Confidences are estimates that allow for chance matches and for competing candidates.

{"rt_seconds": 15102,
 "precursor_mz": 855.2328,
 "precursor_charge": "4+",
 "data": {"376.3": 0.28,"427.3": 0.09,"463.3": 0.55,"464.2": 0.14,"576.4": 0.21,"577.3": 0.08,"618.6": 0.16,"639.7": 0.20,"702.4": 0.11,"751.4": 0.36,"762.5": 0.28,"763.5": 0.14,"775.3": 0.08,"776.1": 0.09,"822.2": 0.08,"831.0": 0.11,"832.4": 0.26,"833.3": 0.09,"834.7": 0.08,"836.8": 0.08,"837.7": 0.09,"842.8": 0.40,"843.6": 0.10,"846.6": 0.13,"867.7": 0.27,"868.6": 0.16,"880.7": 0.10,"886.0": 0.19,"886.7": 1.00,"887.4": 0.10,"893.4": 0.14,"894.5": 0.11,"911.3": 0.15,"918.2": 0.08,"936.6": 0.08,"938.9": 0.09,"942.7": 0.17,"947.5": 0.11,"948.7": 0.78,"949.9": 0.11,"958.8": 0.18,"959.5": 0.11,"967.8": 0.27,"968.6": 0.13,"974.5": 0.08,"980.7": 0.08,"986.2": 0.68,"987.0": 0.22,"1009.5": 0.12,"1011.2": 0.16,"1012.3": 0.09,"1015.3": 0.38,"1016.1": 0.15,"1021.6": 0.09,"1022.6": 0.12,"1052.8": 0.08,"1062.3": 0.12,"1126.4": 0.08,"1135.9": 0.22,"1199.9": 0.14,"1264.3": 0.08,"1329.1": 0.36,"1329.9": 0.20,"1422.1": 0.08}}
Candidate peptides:
1) [TMT6plex]-K[TMT6plex]YSVWIGGSILASLSTFQQMWISK[TMT6plex]: 99%
PTMs: a TMT 6/10/11-plex tag on the N-terminus, a TMT 6/10/11-plex tag on K1 and a TMT 6/10/11-plex tag on K24
Elemental formula: C152[13C]12H256N33[15N]3O40S
Backbone bonds with an ion: 12 of 23
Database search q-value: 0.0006
Neutral mass: 3416.902 Da
Order taken from the database: K1-V4, W5-I6, G7-A12, T16-Q18
Peaks accounted for:
m/z 376.3: y1
m/z 463.3: y2
m/z 464.2: y2 iso1
m/z 576.4: y3
m/z 577.3: y3 iso1
m/z 618.6: b6^2
m/z 762.5: y4
m/z 763.5: y4 iso1
m/z 842.8: y12^2
m/z 867.7: b12^2
m/z 893.4: y5
m/z 911.3: b13^2
m/z 936.6: b4
m/z 958.8: b14-H2O^2
m/z 967.8: b14^2
m/z 1011.2: b15^2
m/z 1021.6: y6
m/z 1052.8: b16-H2O^2
m/z 1329.1: b20^2
m/z 1422.1: b21^2

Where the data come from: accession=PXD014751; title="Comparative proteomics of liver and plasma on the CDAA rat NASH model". The analysed material came from Rattus norvegicus. Conditions of this sample: strain: Han Wistar (RjHan:WI); time: 12 weeks on diet; diet: CDAA and CSAA animals mixed in one TMT plex. Cleavage enzyme: trypsin. The instrument in this experiment was Orbitrap Fusion Lumos; ions were fragmented by CID. MS2 resolution: low (0.5 m/z tolerance).